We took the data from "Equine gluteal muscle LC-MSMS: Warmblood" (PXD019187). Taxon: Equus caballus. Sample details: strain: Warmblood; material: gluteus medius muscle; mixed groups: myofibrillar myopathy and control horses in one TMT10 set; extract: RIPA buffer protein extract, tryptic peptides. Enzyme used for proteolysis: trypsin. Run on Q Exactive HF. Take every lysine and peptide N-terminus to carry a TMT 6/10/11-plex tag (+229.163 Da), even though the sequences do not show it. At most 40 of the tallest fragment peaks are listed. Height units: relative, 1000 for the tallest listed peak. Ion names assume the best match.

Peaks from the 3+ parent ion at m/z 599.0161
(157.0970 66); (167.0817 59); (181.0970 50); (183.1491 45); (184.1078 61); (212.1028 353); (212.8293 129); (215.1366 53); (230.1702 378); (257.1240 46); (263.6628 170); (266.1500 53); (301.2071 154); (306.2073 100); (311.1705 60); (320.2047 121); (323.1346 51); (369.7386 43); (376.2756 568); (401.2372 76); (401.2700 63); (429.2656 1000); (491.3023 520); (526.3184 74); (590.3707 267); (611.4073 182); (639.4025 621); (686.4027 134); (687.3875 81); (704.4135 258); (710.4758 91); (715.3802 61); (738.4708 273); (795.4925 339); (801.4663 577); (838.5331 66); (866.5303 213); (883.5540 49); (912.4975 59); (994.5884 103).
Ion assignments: int VG at 157.10; int PN-CO at 184.11; int PN at 212.10; tag ion at 230.17; int GAQ at 257.12; b1 at 301.21; int PNV at 311.17; y1 at 376.28; y5++ at 401.24; a2 at 401.27; b2 at 429.27; y2 at 491.30; b3 at 526.32; y3 at 590.37; a4 at 611.41; b4 at 639.40; y4-H2O at 686.40; y4-NH3 at 687.39; y4 at 704.41; a5 at 710.48; b5 at 738.47; b6 at 795.49; y5 at 801.47; a7 at 838.53; b7 at 866.53; y6-NH3 at 912.50; b8 at 994.59
Best candidate: AQPLVGAQPNVDK, very strong
Modifications: only the fixed ones; Theoretical neutral mass: 1794.0405 Da; Explained intensity: 87%; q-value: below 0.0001; From protein: 2-oxoglutarate dehydrogenase complex component E1 (OGDH, F6WSE2)